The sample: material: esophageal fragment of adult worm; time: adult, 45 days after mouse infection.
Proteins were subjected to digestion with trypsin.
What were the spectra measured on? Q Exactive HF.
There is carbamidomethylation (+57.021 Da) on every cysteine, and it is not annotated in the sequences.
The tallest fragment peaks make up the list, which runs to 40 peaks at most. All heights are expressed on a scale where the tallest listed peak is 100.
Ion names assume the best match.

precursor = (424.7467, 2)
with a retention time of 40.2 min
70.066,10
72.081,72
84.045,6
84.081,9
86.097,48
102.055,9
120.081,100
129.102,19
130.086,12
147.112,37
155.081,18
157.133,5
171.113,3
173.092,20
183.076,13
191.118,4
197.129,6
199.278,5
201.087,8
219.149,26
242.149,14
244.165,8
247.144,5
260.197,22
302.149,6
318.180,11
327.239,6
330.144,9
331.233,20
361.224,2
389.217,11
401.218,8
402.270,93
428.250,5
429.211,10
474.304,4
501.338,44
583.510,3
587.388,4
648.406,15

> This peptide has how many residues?
Number of residues: 8.

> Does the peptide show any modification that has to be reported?
None to report.

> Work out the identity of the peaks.
y1 147.112, y2 260.197, y3 331.233, y4 402.270, y5 501.338, y6 648.406, b2 201.087, y1-H2O 129.102, y1-NH3 130.086, b2-H2O 183.076, b3-H2O 330.144, b4-H2O 429.211, a1 102.055, a2 173.092, internal VA 171.113, internal FV-CO 219.149, internal VAA 242.149, internal FV 247.144, internal AFV 318.180, internal AFVA 389.217, immonium V 72.081, immonium E-H2O 84.045, immonium K-NH3 84.081, immonium L/I 86.097, immonium F 120.081

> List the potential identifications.
EAFVAAIK (firm, 99%)

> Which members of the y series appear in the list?
y1, y2, y3, y4, y5 and y6.

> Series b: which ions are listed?
b2.